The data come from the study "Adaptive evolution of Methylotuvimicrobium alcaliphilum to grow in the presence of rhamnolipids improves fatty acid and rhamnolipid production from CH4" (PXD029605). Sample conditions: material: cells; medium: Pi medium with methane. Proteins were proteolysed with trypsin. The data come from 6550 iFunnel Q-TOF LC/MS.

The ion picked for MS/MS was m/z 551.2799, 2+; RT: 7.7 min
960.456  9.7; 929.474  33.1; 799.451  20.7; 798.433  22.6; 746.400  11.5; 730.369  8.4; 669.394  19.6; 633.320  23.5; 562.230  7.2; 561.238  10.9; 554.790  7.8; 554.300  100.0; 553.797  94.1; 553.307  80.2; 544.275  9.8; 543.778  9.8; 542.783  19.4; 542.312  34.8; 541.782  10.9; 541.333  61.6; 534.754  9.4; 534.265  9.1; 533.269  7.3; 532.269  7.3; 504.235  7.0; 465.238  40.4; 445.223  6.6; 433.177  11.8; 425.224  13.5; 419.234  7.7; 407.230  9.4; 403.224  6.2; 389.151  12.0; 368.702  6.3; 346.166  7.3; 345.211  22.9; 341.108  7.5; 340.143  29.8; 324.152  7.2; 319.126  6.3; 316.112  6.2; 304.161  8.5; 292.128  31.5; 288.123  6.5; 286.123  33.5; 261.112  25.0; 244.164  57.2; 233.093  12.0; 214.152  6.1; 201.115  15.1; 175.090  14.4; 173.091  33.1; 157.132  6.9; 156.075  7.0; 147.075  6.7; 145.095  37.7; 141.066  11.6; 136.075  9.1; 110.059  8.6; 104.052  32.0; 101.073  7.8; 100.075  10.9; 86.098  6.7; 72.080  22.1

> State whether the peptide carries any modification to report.
No modifications to list.

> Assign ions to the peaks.
ion	m/z
immonium V	72.080
immonium M	104.052
a2+	145.095
b2+	173.091
y2+	244.164
b3-H2O+	286.123
y3+	345.211
internal MEQ	389.151
b4+	433.177
y8++	465.238
y5+	541.333
b5+	561.238
y6+	669.394
y7+	798.433
y8+	929.474

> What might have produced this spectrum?
ATMEQPVTPK
P(correct): 0.99

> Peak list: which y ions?
y2, y3, y5, y6, y7 and y8.

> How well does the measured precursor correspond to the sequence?
The theoretical m/z is 551.2841, which gives an error of -7.6 ppm.

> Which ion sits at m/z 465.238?
m/z 465.238 = y8++; the last 8 residues (MEQPVTPK), charge 2+.

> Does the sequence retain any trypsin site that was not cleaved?
No missed cleavages.